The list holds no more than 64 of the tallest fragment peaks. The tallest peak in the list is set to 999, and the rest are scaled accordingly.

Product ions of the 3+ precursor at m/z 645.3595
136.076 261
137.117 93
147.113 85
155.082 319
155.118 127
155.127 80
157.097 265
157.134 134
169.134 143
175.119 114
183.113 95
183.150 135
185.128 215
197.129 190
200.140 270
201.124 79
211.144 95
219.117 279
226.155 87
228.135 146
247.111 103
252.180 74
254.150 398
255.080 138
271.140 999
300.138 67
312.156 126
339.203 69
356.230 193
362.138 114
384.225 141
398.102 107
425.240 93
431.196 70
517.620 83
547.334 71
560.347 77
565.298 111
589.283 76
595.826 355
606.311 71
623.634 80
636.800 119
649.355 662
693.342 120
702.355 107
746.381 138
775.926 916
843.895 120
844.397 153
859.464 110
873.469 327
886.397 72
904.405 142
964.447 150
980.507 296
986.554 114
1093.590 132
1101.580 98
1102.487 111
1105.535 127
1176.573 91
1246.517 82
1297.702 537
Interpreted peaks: 147.113 = y1 | 157.097 = b2 | 254.150 = internal PGV | 271.140 = b3 | 312.156 = internal PVD | 356.230 = a4 | 384.225 = b4 | 425.240 = internal PVDL | 565.298 = internal PGVPVD | 589.283 = y5-NH3 | 606.311 = y5 | 649.355 = y12++ | 775.926 = y15++ | 873.469 = y8 | 986.554 = y9 | 1101.580 = y10 | 1297.702 = y12
Best hit: GVNLPGVPVDLPAVSEKDK (99%)
Modifications: none | Molecular formula: C86H144N22O28 | Calculated monoisotopic mass: 1933.0520 Da | Observed mass: 1933.057 Da | Stretches of unproven order: G1-V2, P5-V7, P8-V9, P12-V14, S15-D18

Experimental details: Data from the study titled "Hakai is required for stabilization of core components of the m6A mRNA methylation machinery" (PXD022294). This sample is of Drosophila melanogaster origin. The sample was digested using trypsin. Tandem mass spectra were obtained on Q Exactive Plus by means of HCD fragmentation.